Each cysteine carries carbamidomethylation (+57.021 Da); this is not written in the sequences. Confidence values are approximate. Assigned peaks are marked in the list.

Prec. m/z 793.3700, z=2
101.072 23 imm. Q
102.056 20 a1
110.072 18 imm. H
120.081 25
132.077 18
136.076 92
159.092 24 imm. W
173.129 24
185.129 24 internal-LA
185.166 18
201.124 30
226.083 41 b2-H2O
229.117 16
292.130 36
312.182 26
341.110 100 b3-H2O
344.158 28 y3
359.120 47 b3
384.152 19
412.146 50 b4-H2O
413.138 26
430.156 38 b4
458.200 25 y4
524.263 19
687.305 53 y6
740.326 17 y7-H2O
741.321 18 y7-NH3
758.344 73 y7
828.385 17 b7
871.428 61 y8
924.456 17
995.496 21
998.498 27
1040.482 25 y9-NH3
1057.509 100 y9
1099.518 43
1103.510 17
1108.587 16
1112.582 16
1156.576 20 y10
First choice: ENDAVWLATQNHST (0.99)
PTMs: none
Molecular formula: C67H100N20O25
Mass error: +5.4 ppm
Share of listed intensity explained: 62%
Bond coverage: 8 of 13
Species: Homo sapiens
Observed mass: 1584.725 Da
Order taken from the database: E1-D3, T9-Q10, H12-T14

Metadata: The specimen is from Homo sapiens. Conditions of this sample: material: cultured cells; method: SILAC triplex (light, medium, heavy), Q Exactive HCD DDA; mixed cell types: embryonic stem cells, embryonic stem cell-derived MSC, bone marrow-derived MSC; extract: cytosolic protein fraction; fraction: 1. Fragmented using HCD.